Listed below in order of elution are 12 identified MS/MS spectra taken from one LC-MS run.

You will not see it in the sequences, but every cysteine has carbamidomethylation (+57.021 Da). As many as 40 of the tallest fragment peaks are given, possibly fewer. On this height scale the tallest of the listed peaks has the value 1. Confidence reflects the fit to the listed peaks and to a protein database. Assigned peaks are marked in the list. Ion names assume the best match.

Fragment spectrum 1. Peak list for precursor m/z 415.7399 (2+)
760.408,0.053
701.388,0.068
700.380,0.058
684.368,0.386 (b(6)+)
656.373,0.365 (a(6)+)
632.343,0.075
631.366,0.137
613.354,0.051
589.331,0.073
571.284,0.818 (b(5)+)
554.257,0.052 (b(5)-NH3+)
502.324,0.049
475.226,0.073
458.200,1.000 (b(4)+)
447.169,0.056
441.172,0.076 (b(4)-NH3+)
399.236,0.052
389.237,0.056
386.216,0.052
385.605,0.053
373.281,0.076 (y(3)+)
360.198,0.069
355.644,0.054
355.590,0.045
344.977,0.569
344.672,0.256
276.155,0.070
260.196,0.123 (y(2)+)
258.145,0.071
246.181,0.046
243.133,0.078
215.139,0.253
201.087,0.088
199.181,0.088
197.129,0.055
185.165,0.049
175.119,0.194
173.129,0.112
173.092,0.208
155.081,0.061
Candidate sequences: {"RGEDLLK": "fairly confident, 85%", "something else": "doubtful, 15%"}

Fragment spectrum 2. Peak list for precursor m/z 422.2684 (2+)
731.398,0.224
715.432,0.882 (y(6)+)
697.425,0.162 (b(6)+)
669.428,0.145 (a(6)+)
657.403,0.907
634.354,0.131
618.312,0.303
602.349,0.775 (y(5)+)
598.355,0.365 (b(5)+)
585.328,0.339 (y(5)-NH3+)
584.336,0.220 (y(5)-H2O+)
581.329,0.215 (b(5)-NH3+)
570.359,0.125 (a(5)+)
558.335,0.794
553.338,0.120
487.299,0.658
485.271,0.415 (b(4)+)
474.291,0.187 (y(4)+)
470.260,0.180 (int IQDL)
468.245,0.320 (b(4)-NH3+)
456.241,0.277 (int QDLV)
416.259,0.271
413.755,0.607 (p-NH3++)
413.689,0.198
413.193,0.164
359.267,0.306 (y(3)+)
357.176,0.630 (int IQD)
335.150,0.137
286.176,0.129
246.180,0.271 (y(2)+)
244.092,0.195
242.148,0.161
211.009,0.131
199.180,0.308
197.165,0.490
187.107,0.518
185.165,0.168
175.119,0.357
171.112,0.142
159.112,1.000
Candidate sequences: {"KIQDLVK": "confident, 99%"}

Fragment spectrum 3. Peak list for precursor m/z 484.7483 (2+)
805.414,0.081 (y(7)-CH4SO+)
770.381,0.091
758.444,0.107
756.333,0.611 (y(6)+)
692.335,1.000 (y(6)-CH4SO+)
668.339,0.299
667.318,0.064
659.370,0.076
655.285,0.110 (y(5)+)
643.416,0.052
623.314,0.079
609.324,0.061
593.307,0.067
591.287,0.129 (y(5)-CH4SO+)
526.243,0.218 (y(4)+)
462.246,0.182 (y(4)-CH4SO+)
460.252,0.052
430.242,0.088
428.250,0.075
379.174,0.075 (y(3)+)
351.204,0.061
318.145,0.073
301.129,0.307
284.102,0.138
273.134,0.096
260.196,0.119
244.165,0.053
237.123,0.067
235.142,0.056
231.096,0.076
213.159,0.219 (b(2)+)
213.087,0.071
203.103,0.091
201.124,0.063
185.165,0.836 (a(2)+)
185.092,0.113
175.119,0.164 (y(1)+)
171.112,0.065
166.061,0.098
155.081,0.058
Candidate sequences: {"VITEFGM(+15.99)R": "confident, 99%"}

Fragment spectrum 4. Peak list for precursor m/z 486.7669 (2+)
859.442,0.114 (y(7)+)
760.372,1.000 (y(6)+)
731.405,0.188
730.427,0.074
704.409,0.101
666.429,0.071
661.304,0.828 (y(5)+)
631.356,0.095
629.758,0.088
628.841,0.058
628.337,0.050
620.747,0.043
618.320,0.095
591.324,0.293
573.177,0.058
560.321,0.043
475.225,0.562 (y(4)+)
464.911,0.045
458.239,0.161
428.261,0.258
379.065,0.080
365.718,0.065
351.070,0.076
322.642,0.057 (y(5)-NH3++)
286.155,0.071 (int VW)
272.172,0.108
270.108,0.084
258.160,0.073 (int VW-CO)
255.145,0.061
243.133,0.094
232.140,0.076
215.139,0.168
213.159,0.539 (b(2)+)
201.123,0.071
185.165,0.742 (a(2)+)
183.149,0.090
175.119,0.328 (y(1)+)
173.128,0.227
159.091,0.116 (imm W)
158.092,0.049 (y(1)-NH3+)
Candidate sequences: {"LVVWGQDR": "confident, 99%"}

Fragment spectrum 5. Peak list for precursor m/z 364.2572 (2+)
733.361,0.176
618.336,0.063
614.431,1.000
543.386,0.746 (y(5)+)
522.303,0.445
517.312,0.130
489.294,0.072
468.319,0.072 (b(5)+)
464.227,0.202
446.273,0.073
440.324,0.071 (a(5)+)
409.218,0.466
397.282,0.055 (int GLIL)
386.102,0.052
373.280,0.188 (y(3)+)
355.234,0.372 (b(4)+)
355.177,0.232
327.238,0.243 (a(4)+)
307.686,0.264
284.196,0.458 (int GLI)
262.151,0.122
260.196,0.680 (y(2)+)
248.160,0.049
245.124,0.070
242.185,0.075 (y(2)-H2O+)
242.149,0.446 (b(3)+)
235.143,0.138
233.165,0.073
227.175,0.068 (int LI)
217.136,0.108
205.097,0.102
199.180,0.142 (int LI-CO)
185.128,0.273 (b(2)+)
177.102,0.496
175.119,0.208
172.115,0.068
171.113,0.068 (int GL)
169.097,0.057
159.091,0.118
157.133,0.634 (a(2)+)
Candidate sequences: {"LAGLILK": "fairly confident, 95%"}

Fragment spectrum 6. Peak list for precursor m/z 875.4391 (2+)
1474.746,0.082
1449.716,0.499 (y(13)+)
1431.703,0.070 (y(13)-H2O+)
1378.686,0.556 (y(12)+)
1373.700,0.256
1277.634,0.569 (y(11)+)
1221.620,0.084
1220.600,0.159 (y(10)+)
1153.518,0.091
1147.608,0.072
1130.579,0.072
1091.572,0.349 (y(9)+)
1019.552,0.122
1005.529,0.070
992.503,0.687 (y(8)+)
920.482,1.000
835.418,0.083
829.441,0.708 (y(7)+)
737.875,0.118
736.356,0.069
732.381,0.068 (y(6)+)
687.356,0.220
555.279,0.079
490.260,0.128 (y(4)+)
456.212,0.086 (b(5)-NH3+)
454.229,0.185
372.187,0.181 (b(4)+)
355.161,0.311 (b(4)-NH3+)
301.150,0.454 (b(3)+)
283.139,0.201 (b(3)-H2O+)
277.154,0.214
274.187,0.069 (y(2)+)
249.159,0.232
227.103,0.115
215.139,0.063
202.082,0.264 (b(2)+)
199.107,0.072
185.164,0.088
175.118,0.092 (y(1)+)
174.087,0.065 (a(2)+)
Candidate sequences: {"NSVATGEVYPLESEVR": "confident, 99%"}

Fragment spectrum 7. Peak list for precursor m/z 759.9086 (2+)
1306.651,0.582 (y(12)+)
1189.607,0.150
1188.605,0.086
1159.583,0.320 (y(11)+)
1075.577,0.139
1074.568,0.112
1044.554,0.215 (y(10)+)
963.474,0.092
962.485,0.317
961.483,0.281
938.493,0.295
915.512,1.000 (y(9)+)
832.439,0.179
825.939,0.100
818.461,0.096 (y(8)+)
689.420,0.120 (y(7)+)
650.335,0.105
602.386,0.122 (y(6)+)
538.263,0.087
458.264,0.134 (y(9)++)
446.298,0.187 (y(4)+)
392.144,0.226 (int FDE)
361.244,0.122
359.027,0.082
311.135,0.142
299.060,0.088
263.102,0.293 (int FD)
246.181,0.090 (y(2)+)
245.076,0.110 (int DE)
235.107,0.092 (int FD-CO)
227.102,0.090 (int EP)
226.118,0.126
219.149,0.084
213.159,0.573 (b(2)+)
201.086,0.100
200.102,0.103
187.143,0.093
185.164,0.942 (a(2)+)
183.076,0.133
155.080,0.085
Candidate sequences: {"IVFDEPESGVTVVK": "confident, 99%"}

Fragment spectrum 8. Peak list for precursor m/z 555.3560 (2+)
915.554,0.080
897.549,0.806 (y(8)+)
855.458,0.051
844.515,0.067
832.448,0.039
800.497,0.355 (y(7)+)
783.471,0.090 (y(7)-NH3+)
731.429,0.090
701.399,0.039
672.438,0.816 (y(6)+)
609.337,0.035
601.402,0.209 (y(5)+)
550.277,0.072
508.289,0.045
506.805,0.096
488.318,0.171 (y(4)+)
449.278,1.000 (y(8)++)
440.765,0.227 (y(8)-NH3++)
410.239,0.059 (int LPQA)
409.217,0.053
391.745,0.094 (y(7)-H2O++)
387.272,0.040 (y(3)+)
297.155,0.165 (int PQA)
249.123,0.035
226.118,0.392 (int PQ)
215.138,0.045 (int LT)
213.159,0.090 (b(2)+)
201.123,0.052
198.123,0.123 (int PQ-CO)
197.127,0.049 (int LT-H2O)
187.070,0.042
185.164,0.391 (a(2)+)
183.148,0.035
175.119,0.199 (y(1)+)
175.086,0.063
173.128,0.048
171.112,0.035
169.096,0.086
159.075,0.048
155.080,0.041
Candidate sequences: {"VLPQALTLVR": "confident, 99%"}

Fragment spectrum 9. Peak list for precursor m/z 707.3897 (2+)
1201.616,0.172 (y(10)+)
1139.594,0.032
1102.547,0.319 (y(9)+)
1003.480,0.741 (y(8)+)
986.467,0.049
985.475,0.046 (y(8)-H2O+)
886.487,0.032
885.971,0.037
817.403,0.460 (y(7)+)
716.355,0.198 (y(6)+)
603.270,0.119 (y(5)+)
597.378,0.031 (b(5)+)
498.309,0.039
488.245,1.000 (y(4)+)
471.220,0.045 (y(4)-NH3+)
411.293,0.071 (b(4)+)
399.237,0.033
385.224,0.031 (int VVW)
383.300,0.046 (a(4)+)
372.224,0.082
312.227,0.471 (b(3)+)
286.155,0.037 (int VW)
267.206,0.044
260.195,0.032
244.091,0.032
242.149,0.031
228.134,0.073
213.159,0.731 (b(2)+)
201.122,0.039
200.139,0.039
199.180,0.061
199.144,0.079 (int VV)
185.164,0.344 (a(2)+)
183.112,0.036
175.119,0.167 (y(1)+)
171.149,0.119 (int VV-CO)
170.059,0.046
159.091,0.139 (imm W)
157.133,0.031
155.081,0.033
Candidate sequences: {"LVVVWTLDPSER": "confident, 99%"}

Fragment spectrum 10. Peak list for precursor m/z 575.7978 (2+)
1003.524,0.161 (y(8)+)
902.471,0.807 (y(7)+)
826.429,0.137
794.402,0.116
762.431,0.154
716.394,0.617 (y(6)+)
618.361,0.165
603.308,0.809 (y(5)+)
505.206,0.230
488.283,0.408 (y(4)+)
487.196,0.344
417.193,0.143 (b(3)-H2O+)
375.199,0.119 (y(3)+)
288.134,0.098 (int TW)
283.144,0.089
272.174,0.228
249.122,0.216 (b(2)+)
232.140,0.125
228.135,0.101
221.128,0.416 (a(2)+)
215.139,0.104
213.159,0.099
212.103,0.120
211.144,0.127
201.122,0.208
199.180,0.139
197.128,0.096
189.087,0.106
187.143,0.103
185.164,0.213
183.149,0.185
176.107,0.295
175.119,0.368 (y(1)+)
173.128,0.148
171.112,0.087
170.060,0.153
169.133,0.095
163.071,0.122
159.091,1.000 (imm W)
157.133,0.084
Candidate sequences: {"FTWIDLAER": "confident, 99%"}

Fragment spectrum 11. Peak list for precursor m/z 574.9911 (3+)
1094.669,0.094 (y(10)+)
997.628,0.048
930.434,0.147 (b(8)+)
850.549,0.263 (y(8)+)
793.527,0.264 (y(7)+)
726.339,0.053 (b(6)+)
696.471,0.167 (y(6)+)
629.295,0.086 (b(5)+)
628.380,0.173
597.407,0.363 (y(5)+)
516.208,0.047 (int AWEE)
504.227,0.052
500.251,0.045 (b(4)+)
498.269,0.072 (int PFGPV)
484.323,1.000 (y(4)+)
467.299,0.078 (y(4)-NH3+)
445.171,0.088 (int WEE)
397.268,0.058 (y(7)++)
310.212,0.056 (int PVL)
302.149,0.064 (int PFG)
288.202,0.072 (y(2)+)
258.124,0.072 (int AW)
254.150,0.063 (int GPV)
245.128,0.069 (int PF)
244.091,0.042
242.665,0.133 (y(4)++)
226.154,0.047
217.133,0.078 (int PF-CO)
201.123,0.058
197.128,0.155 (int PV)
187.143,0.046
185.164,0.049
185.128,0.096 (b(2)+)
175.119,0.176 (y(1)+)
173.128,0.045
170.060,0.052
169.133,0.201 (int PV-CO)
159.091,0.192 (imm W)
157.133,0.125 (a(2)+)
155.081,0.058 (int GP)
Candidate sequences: {"IAWEEPFGPVLPVIR": "confident, 99%"}

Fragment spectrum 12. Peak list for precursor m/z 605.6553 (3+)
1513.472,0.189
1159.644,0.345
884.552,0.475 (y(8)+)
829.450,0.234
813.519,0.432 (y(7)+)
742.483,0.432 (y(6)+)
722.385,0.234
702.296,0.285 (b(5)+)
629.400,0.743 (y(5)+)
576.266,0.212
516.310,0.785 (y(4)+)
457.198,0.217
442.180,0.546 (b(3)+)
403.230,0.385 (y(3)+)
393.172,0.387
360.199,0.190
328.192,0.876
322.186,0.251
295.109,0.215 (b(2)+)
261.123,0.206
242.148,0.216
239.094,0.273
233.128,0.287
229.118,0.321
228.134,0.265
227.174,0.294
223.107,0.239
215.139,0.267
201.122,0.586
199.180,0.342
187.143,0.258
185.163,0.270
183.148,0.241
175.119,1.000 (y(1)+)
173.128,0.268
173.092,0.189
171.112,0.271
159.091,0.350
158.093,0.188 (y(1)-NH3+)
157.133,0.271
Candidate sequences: {"M(+15.99)FFPYTQAALLLVER": "confident, 99%"}

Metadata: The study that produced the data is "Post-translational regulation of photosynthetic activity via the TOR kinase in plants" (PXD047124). Taxonomy: Nicotiana benthamiana. Sample conditions: material: leaf; treatment: biotin labelling; time: 2 h; extract: streptavidin enrichment of biotinylated proteins. The digesting enzyme was trypsin. For these measurements the instrument was Q Exactive and fragmentation was done by HCD.